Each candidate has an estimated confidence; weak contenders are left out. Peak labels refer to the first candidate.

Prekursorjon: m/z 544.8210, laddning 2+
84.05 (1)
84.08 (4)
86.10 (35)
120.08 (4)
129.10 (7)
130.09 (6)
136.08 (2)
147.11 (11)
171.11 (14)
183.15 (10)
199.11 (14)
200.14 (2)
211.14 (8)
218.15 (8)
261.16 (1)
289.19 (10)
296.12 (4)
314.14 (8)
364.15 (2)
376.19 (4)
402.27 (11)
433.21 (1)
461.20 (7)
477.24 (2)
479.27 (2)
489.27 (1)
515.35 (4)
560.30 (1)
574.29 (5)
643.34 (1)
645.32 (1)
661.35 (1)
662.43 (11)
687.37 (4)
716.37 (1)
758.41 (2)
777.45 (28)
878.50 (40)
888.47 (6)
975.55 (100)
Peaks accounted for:
84.08 → immonium K-NH3
86.10 → immonium L/I
120.08 → immonium F
129.10 → y1-H2O
130.09 → y1-NH3
147.11 → y1
171.11 → internal PT-CO
183.15 → a2
199.11 → internal PT
200.14 → y2-H2O
211.14 → b2
218.15 → y2
289.19 → y3
296.12 → internal PTD-H2O
314.14 → internal PTD
364.15 → internal TDF
376.19 → internal DFI
402.27 → y4
461.20 → internal PTDF
477.24 → internal TDFI
479.27 → y9-H2O²⁺
489.27 → internal DFIL
515.35 → y5
574.29 → b5
662.43 → y6
687.37 → b6
777.45 → y7
878.50 → y8
975.55 → y9
Ranking: {"IPTDFILAAK": "confident"}
Elemental formula: C52H85N11O14
Monoisotopic mass: 1087.6277 Da
Precursor mass error: -0.3 ppm
Explained intensity: 95%
Cleavages seen: 9 of 9
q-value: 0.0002
Specificity: one end was not made by the enzyme

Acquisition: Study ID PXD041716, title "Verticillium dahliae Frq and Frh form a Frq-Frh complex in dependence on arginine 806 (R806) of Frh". Biological source: Verticillium dahliae JR2. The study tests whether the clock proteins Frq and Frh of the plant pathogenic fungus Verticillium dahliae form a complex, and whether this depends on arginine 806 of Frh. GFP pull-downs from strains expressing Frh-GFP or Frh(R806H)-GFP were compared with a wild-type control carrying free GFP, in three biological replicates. Mycelia grown 2 days in simulated xylem medium in light; GFP-trap pull-down; chloroform-methanol extraction; trypsin digestion with RapiGest; StageTip cleanup; LC-MS/MS on Q Exactive HF (HCD); MaxQuant/Perseus label-free analysis. Cleaved with trypsin. For these measurements the instrument was Q Exactive HF. Where isotope peaks gave a fragment's charge, it was converted to its singly charged m/z.